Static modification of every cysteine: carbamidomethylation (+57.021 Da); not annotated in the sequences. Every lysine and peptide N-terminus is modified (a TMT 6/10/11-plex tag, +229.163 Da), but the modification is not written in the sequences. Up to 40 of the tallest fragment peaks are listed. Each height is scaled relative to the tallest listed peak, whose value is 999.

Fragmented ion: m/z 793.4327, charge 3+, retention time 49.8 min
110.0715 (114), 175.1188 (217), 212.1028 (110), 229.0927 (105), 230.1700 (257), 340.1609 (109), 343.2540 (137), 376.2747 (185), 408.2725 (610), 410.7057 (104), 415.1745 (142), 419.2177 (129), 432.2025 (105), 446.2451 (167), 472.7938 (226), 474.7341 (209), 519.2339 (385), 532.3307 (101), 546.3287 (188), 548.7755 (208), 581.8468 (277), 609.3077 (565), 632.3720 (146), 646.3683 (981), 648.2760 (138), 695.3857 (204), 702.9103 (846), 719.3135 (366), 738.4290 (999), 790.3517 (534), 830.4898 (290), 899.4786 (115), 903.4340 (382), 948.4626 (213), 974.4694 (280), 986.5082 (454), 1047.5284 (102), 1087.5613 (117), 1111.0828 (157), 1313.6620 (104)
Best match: IKDEFAELALAAESPCR - 0.99
Modifications: only the fixed ones
Formula: C99[13C]8H174N24[15N]2O32S
Calculated monoisotopic mass: 2377.2717 Da
Cleavages seen: 14 of 16
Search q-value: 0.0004
Species: Oceanidesulfovibrio marinus
Precursor neutral mass: 2377.276 Da
Specificity: one end was not made by the enzyme
Labelled peaks: {"y(1)": 175.1188, "whole tag": 230.1700, "b(1)": 343.2540, "b(3)++": 408.2725, "y(3)-NH3": 415.1745, "y(3)": 432.2025, "b(4)++": 472.7938, "y(4)": 519.2339, "b(5)++": 546.3287, "b(6)++": 581.8468, "b(7)++": 646.3683, "y(5)": 648.2760, "b(8)++": 702.9103, "y(6)": 719.3135, "b(9)++": 738.4290, "y(7)": 790.3517, "b(11)++": 830.4898, "y(8)": 903.4340, "y(9)": 974.4694, "y(10)": 1087.5613}

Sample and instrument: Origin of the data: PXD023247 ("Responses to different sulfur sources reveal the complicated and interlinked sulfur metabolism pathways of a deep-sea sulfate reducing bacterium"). The sample originates from Oceanidesulfovibrio marinus. Experimental condition: run type: fraction series; strain: CS1; material: cells. Cleavage enzyme: trypsin. Instrument: Q Exactive Plus, HCD.